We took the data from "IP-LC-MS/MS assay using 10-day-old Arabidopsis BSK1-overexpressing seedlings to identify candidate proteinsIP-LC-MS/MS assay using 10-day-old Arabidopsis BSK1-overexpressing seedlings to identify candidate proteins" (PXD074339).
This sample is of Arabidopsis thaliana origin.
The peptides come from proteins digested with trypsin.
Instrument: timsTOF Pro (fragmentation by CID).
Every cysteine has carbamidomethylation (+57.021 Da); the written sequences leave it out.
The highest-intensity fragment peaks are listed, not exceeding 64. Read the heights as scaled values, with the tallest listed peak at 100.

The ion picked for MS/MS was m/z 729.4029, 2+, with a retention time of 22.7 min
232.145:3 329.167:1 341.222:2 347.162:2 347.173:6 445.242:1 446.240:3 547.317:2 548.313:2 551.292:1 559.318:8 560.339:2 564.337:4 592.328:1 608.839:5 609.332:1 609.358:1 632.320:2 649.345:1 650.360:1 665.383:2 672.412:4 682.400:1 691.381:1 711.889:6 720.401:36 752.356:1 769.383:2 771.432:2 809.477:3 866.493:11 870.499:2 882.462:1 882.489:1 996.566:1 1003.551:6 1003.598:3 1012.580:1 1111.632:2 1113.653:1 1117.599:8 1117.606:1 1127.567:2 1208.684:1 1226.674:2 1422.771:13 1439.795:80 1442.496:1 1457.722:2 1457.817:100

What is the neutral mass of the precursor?
The calculation (m/z − 1.00728) × 2 returns 1456.791 Da.

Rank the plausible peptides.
{"QLVNHGHILVN(deam)GR": "99%"}

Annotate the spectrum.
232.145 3 y2
329.167 1 none
341.222 2 b3
347.162 2 none
347.173 6 y3
445.242 1 none
446.240 3 y4
547.317 2 b10-H2O(2+)
548.313 2 none
551.292 1 none
559.318 8 y5
560.339 2 none
564.337 4 none
592.328 1 b5
608.839 5 y11(2+)
609.332 1 none
609.358 1 none
632.320 2 b6-NH3
649.345 1 b6
650.360 1 none
665.383 2 y12(2+)
672.412 4 y6
682.400 1 none
691.381 1 none
711.889 6 none
720.401 36 parent-H2O(2+)
752.356 1 none
769.383 2 b7-NH3
771.432 2 none
809.477 3 y7
866.493 11 y8
870.499 2 none
882.462 1 b8-NH3
882.489 1 none
996.566 1 none
1003.551 6 y9
1003.598 3 none
1012.580 1 b9
1111.632 2 b10
1113.653 1 none
1117.599 8 y10
1117.606 1 none
1127.567 2 none
1208.684 1 b11-H2O
1226.674 2 b11
1422.771 13 none
1439.795 80 none
1442.496 1 none
1457.722 2 none
1457.817 100 parent

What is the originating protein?
Small ribosomal subunit protein uS4c (rps4, P56799), residues 109 to 121.

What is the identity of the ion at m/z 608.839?
m/z: 608.839 | Ion: y11(2+) | Description: the last 11 residues (VNHGHILVNGR), charge 2+

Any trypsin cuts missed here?
Zero missed sites.

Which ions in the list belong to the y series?
y2, y3, y4, y5, y6, y7, y8, y9, y10, y11 and y12.